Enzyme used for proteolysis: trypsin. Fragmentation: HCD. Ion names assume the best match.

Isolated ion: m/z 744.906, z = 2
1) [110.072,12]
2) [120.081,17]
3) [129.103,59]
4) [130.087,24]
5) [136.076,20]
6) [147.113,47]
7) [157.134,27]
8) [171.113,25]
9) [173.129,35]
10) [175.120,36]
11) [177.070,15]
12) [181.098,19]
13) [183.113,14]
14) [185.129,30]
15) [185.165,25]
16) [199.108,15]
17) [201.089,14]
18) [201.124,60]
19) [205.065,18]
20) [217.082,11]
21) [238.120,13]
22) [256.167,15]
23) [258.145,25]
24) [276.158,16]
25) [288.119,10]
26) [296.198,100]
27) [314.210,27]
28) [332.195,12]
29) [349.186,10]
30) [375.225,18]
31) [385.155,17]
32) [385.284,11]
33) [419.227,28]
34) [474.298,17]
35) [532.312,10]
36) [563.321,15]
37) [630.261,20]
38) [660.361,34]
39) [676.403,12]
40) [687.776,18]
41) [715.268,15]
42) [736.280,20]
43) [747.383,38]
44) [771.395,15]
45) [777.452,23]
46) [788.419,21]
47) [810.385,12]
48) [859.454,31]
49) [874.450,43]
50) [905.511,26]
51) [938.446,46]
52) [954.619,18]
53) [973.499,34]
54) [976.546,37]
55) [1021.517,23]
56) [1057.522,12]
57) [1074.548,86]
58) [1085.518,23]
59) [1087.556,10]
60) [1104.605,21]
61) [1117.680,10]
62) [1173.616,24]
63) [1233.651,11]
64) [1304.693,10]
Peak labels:
175.120 → y1
349.186 → y3
563.321 → y5
676.403 → y6
777.452 → y7
905.511 → y8
976.546 → y9
1104.605 → y10
1233.651 → y11
1304.693 → y12
185.129 → b2
256.167 → b3
157.134 → a2
Match: ALAEQAQTLTLSSR
Estimated probability: 99%
Modifications: none; Monoisotopic mass: 1487.7944 Da; Intensity explained: 17%; Bonds covered: 10 of 13; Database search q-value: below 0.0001; Measured neutral mass: 1487.797 Da; Order taken from the database: A1-L2, T10-L11
Likely co-fragmented peptide: LSLVTNAQGEVVEK (2+), giving y1 147.113, b2 201.124, y2 276.158, b3 314.210, y3 375.225, y4 474.298, y6 660.361, y7 788.419, y8 859.454, y9 973.499, y10 1074.548, y11 1173.616